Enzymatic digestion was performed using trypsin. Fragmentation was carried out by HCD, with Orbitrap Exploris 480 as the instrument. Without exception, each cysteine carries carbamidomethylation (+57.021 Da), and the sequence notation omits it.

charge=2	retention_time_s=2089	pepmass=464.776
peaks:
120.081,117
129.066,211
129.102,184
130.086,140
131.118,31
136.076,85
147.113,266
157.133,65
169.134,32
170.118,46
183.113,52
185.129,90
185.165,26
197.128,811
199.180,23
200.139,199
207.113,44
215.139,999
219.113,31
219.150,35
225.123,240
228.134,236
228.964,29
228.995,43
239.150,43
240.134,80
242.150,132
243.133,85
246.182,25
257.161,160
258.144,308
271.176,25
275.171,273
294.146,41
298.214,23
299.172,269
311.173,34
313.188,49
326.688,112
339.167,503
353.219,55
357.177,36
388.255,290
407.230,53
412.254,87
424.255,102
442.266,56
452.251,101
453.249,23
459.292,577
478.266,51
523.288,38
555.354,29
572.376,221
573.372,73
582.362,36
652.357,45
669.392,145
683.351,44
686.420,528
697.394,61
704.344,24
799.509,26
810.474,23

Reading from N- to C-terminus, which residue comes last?
K, that is, lysine.

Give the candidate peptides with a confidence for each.
EINLAIQK
Probability correct: 99%

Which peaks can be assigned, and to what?
215.139  a2
459.292  y4
686.420  y6
339.167  b3-H2O
258.144  y2-NH3
388.255  y3
275.171  y2
299.172  internal NLA
147.113  y1
225.123  b2-H2O
228.134  internal IN
572.376  y5
200.139  internal IN-CO
129.102  y1-H2O
257.161  y2-H2O
669.392  y6-NH3
130.086  y1-NH3
242.150  internal IQ
452.251  b4-H2O
185.129  internal LA
412.254  internal INLA
243.133  b2
157.133  internal LA-CO
442.266  y4-NH3
313.188  internal AIQ
523.288  b5-H2O
357.177  b3
555.354  y5-NH3
799.509  y7
298.214  internal LAI